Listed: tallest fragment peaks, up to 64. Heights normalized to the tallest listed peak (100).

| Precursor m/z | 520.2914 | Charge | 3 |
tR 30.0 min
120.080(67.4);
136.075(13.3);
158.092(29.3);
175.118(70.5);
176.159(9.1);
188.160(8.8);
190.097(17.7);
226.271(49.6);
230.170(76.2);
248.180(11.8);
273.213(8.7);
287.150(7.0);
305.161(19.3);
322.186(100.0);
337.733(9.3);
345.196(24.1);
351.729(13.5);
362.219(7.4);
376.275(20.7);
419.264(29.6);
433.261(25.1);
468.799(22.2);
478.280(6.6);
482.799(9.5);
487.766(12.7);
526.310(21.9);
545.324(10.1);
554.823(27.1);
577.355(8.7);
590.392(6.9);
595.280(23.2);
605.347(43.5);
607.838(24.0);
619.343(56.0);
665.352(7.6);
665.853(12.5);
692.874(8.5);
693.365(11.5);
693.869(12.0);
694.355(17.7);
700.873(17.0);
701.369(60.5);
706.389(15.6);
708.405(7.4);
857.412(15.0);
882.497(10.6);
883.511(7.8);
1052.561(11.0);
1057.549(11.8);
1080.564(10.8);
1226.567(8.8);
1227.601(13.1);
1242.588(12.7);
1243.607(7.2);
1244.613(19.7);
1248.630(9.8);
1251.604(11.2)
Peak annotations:
m/z 322.186: y2
m/z 230.170: intact tag
m/z 175.118: y1
m/z 120.080: immonium F
m/z 619.343: b7²⁺
m/z 158.092: y1-NH3
m/z 554.823: b6²⁺
m/z 433.261: b3²⁺
m/z 345.196: b1
m/z 607.838: y8²⁺
m/z 595.280: y5
m/z 526.310: b5²⁺
m/z 305.161: y2-NH3
m/z 694.355: y6
m/z 857.412: y7
m/z 351.729: b2²⁺
m/z 136.075: immonium Y
m/z 482.799: b4²⁺
m/z 692.874: b8²⁺
Sequence: (tmt)-DK(tmt)YVSGEFR (0.99)
Mods: a TMT 6/10/11-plex tag on the N-terminus and a TMT 6/10/11-plex tag on K2 | Calculated monoisotopic mass: 1557.8557 Da | Error: -2.1 ppm | Share of listed intensity explained: 53% | Backbone bonds with an ion: 8 of 8 | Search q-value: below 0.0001 | Protein's organism: Homo sapiens

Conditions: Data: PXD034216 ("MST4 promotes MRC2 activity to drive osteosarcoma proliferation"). The sample derives from Homo sapiens. Experimental condition: strain: SaOS-2; material: osteosarcoma cells; tmt mix: MST4 overexpression and empty vector control, three replicates each. Digestion was done with trypsin. The measurements used Orbitrap Fusion as the mass spectrometer and HCD for fragmentation.